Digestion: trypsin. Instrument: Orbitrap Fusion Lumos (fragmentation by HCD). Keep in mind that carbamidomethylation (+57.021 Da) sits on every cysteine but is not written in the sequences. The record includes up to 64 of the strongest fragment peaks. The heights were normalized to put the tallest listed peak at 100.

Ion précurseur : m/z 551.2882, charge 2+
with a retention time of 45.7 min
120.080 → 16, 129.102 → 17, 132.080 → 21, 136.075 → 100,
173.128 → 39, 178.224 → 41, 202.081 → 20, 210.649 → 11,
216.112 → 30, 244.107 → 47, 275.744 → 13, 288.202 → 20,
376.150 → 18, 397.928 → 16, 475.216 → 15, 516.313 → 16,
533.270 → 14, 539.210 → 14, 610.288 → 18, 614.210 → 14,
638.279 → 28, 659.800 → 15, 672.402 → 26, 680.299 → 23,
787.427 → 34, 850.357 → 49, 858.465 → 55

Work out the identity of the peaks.
288.20 [y2], 516.31 [y4], 672.40 [y6], 787.43 [y7], 858.47 [y8], 244.11 [b2], 216.11 [a2]

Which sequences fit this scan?
GWADGVVELR
Certainty: 0.99

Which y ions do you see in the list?
y2, y4, y6, y7 and y8.